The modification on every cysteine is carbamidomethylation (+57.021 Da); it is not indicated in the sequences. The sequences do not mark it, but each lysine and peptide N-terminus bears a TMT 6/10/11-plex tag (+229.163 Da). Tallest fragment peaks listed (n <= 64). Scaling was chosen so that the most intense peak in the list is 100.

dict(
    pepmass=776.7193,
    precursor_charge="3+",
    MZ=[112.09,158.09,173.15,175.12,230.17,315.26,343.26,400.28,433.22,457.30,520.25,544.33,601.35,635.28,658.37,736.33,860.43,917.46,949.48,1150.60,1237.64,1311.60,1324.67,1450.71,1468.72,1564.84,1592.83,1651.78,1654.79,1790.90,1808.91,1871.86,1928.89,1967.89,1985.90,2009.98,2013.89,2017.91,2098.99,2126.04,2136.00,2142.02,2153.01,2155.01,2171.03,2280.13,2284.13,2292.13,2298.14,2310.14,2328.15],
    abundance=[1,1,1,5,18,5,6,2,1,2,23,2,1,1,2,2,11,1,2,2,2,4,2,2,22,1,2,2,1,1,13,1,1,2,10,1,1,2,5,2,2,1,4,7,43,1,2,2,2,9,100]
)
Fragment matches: 175.12 [y1 +R]; 433.22 [y5]; 520.25 [y6 +S]; 635.28 [y7 +D]; 736.33 [y8 +T]; 1150.60 [y10 +GK]; 1237.64 [y11 +S]; 1324.67 [y12 +S]; 1468.72 [y14 +GS]; 1871.86 [y19]; 1928.89 [y20 +G]; 1985.90 [y21 +G]; 343.26 [b1 +L]; 400.28 [b2 +G]; 457.30 [b3 +G]; 544.33 [b4 +S]; 601.35 [b5 +G]; 658.37 [b6 +G]; 860.43 [b8 +SN(deam)]; 917.46 [b9 +G]; 1592.83 [b14]; 1808.91 [b16 +TD]; 2009.98 [b19 +SGG]; 158.09 [y1-NH3]; 1450.71 [y14-H2O]; 1967.89 [y21-H2O]; 1790.90 [b16-H2O]; 315.26 [a1]; 1564.84 [a14]; 2328.15 [precursor]; 112.09 [Imm-R-NH3]; 230.17 [tag ion]
Likeliest peptide: LGGSGGSN(deam)GSSSGKTDSGGGSR
Estimated probability: 99%
Mods: deamidation on N8 | Chemical formula: C85[13C]8H156N28[15N]2O39 | Monoisotopic mass: 2327.1355 Da | Backbone bonds with an ion: 17 of 21 | Observed mass: 2327.136 Da | Stretches of unproven order: S7-N8, G13-K14, G20-S21

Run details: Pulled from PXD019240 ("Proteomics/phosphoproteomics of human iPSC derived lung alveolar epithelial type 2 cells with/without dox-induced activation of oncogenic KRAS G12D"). The sample is from Homo sapiens. Experimental condition: strain: iPSC line with NKX2-1 GFP and SFTPC tdTomato reporters; material: iPSC-derived alveolar epithelial type 2 cells; genotype: doxycycline-inducible KRAS G12D in AAVS1; extract: whole proteome; tmt mix: doxycycline vs vehicle. Digestion of the proteins employed trypsin. MS instrument: Q Exactive HF-X. The software merged each recognised isotope cluster into one peak at charge 1.